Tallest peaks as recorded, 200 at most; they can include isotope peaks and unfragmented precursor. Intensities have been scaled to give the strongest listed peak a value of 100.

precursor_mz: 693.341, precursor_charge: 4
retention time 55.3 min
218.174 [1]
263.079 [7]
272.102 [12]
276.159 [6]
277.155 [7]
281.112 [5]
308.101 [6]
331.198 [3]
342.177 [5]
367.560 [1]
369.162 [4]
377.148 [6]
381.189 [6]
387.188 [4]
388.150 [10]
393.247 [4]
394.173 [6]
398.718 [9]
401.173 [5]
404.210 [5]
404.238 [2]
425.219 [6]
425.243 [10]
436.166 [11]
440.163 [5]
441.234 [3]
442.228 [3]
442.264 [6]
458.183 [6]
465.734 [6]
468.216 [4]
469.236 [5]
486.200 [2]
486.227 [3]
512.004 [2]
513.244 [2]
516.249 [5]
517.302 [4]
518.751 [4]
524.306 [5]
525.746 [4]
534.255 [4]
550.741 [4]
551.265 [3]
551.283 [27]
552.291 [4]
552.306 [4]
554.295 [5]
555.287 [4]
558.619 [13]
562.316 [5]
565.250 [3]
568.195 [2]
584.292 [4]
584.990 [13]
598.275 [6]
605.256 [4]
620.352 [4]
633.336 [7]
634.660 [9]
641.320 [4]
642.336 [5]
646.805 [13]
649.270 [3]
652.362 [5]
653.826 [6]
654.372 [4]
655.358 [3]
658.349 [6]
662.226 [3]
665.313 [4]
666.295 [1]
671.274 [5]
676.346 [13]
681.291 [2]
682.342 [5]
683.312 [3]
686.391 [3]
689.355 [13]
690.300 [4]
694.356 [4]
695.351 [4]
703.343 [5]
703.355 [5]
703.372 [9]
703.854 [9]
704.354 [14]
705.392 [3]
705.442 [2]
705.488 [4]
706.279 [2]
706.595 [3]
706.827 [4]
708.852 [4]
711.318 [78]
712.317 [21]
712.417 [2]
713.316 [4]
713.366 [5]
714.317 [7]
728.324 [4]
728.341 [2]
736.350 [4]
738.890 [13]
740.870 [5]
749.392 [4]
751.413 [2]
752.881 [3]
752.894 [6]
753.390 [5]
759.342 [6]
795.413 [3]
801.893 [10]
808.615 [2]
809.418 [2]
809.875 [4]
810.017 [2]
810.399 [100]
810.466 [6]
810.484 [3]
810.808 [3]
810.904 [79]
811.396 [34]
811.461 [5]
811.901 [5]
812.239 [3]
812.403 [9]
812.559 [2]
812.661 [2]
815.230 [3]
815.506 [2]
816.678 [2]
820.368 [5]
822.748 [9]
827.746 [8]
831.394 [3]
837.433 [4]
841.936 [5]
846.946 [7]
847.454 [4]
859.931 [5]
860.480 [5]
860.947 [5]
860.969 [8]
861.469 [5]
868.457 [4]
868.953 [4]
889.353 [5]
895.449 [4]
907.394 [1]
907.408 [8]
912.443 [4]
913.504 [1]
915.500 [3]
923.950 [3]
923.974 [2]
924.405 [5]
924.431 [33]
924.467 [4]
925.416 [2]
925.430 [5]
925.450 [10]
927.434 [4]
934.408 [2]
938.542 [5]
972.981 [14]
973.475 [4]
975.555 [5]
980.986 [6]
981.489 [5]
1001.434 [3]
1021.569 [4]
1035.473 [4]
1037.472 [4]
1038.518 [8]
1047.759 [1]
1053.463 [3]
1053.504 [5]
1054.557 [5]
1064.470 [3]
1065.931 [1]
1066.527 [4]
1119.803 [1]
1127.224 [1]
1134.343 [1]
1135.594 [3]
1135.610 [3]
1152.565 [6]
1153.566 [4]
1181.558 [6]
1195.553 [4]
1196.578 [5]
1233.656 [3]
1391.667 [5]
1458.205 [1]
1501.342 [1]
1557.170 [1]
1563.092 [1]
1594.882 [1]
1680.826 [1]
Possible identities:
1. C(+39.99)KPVNTFVHEPLVDVQNVC(+57.02)FQEK | fair
Peak assignments:
m/z 276.159: y2 +EK
m/z 404.210: y3 +Q
m/z 551.283: y4 +F
m/z 711.318: y5 +C(+57.02)
m/z 924.431: y7 +NV
m/z 272.102: b2 +C(+39.99)K
m/z 369.162: b3 +P
m/z 683.312: b6 +VNT
m/z 1066.527: b9 +FVH
m/z 1195.553: b10 +E
m/z 598.275: b10(2+)
m/z 646.805: b11(2+) +P
m/z 703.355: b12(2+) +L
m/z 469.236: b12(3+)
m/z 752.894: b13(2+) +V
m/z 810.399: b14(2+) +D
m/z 859.931: b15(2+) +V
m/z 923.974: b16(2+) +Q
m/z 980.986: b17(2+) +N
m/z 387.188: y3-17
m/z 534.255: y4-17
m/z 907.408: y7-17
m/z 1035.473: y8-17
m/z 565.250: b5-17
m/z 665.313: b6-18
m/z 666.295: b6-17
m/z 912.443: b8-17
m/z 801.893: b14-17(2+)
m/z 1038.518: a9
m/z 342.177: internal VQN
m/z 425.243: internal PLVD
m/z 436.166: internal C(+57.02)FQ
m/z 442.228: internal VDVQ
m/z 513.244: internal FVHE
m/z 524.306: internal PLVDV
m/z 652.362: internal PLVDVQ
m/z 552.291: y4 M+1
m/z 712.317: y5 M+1
m/z 713.316: y5 M+2
m/z 753.390: b13(2+) M+1
m/z 925.430: y7 M+1
m/z 981.489: b17(2+) M+1

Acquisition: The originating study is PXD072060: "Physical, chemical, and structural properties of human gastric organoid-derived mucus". Organisms in this study: Homo sapiens and Sus scrofa domesticus. The enzyme used for digestion was trypsin. The instrument used was Bruker Daltonics timsTOF series.